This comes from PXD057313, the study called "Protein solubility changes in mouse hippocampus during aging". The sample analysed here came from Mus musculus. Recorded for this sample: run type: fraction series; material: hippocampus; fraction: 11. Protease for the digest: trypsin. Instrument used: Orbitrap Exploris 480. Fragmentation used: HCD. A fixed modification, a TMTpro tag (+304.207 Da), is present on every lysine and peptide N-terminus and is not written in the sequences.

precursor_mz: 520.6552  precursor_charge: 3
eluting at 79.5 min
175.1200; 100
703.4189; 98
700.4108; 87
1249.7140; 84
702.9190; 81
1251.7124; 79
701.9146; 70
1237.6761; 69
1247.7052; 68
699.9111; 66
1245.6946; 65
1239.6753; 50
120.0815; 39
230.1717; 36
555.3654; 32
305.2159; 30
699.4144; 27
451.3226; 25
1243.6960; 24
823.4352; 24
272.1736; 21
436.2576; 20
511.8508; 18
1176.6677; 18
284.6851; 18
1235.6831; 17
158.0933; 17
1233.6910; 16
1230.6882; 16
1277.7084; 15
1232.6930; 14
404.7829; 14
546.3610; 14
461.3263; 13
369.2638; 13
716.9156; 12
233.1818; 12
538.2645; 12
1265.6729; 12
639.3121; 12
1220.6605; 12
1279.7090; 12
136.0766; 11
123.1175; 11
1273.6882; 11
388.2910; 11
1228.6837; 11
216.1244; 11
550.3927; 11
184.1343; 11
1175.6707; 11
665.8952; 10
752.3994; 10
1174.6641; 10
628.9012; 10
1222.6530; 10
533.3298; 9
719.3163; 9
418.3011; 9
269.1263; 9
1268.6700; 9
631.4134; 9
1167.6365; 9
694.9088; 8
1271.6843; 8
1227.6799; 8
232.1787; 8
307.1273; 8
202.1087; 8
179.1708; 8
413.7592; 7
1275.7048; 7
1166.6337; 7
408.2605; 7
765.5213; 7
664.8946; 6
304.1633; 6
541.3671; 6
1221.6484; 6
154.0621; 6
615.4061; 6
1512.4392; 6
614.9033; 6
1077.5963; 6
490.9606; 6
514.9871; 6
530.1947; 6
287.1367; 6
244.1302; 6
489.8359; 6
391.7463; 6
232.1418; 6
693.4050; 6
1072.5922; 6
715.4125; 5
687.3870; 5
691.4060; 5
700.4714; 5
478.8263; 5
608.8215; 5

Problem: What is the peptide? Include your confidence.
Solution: KALTSFER
Est. probability: 0.99

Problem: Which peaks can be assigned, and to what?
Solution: immonium F (120.0815) | y1-NH3 (158.0933) | y1 (175.1200) | y2-NH3 (287.1367) | y2 (304.1633) | cleaved tag (305.2159) | b1²⁺ (369.2638) | b2²⁺ (404.7829) | b3²⁺ (461.3263) | b4²⁺ (511.8508) | y4 (538.2645) | b5-H2O²⁺ (546.3610) | b5²⁺ (555.3654) | b6²⁺ (628.9012) | y5 (639.3121) | y6 (752.3994) | y7 (823.4352)